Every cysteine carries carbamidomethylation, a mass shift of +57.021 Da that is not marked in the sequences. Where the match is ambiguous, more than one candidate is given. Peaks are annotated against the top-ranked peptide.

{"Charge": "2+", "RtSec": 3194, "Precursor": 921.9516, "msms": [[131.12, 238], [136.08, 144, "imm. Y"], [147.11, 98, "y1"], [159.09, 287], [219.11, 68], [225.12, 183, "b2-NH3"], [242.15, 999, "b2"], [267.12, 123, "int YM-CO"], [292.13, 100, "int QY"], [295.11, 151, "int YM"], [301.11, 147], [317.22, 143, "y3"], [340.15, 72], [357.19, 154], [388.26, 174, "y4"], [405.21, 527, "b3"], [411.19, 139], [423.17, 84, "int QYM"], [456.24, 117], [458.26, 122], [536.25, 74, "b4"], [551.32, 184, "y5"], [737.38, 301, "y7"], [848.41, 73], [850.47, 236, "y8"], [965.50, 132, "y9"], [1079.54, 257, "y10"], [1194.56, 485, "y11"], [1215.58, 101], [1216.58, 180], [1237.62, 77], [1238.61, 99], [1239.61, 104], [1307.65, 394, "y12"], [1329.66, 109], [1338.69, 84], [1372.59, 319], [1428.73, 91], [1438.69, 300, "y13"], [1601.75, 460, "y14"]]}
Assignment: IQYMLDNDLGEYAGLK
Assignment confidence: secure
Elemental formula: C82H127N19O27S
Precursor mass error: +0.9 ppm
Bond coverage: 12 of 15
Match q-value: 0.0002
Organism: Synechocystis sp.
Neutral mass: 1841.889 Da

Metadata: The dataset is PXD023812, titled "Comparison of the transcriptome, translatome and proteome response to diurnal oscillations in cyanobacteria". Origin (species): Synechocystis sp. PCC 6803 substr. GT-I. Recorded for this sample: strain: PCC 6803 substrain GT-I; material: cells; medium: BG-11; setting: turbidostat photobioreactor, artificial day-night light regime, 7% CO2. Protease used: trypsin. Spectra from Q Exactive HF, fragmentation method HCD.